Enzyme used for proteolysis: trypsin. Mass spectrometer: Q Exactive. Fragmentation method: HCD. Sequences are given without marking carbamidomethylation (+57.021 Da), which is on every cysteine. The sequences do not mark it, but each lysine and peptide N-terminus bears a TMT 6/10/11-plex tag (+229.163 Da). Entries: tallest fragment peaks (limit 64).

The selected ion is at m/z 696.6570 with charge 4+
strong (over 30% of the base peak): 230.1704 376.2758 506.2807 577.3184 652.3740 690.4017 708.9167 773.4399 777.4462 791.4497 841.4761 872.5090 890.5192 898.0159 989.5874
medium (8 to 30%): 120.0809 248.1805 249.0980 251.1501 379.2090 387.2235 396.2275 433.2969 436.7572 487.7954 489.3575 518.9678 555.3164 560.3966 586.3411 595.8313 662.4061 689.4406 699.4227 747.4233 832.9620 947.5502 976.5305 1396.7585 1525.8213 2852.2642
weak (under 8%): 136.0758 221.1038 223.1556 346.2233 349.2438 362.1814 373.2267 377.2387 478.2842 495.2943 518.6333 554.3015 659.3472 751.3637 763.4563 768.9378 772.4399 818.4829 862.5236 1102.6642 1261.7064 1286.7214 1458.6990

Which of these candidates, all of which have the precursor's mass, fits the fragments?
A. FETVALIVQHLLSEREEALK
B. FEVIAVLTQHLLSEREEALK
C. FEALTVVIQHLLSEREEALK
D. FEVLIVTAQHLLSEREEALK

Which one? C, FEALTVVIQHLLSEREEALK.

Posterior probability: 0.99
Assigned peaks:
| m/z | ion |
|---|---|
| 120.08 | immonium F |
| 223.16 | int HL-CO |
| 230.17 | whole tag |
| 251.15 | int HL |
| 349.24 | a1+ |
| 376.28 | y1+ |
| 377.24 | b1+ |
| 379.21 | int IQH |
| 478.28 | a2+ |
| 487.80 | y6++ |
| 489.36 | y2+ |
| 506.28 | b2+ |
| 518.63 | y11+++ |
| 560.40 | y3+ |
| 577.32 | b3+ |
| 595.83 | y8++ |
| 652.37 | y9++ |
| 662.41 | a4+ |
| 689.44 | y4+ |
| 690.40 | b4+ |
| 708.92 | y10++ |
| 763.46 | a5+ |
| 768.94 | y11-NH3++ |
| 773.44 | b5-H2O+ |
| 777.45 | y11++ |
| 791.45 | b5+ |
| 818.48 | y5+ |
| 832.96 | y12-NH3++ |
| 841.48 | y12++ |
| 862.52 | a6+ |
| 872.51 | b6-H2O+ |
| 890.52 | b6+ |
| 898.02 | y13++ |
| 947.55 | y14++ |
| 989.59 | b7+ |
| 1102.66 | b8+ |
| 1286.72 | y9-NH3+ |